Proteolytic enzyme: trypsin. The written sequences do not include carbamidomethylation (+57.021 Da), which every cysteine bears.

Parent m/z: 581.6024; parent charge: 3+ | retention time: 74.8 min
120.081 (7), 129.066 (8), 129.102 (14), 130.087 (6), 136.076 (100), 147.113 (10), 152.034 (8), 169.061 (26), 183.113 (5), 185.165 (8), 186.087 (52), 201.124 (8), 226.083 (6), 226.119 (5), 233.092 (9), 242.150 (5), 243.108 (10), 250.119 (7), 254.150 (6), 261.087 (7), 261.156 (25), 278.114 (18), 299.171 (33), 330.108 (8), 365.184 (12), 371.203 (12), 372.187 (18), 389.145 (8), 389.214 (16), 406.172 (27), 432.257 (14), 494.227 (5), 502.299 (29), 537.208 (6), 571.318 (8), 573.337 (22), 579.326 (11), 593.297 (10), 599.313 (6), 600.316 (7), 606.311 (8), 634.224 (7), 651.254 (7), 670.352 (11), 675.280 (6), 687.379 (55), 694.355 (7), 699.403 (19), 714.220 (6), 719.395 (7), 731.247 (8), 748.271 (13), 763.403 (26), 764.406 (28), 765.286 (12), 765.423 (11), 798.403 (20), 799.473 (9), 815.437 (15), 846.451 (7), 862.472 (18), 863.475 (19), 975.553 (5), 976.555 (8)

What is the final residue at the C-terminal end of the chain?
Lysine, K.

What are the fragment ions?
147.113 [y_1 +K], 261.156 [y_2 +N], 389.214 [y_3 +Q], 502.299 [y_4 +L], 573.337 [y_5 +A], 687.379 [y_6 +N], 815.437 [y_7 +Q], 278.114 [b_2 +YN], 406.172 [b_3 +Q], 537.208 [b_4 +M], 651.254 [b_5 +N], 129.102 [y_1-18], 130.087 [y_1-17], 371.203 [y_3-18], 372.187 [y_3-17], 670.352 [y_6-17], 798.403 [y_7-17], 261.087 [b_2-17], 389.145 [b_3-17], 634.224 [b_5-17], 748.271 [b_6-17], 250.119 [a_2], 242.150 [int(LQ)], 243.108 [int(NQ)], 136.076 [immonium Y]

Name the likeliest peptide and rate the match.
YNQMNNYQNALQNK
Confidence: 99%
Not ruled out: none
Probably co-isolated: GQIVGIVEAM(ox)K (2+), giving 186.087 [b_2], 299.171 [b_3], 365.184 [y_3], 494.227 [y_4], 593.297 [y_5], 763.403 [y_7], 862.472 [y_8], 975.553 [y_9]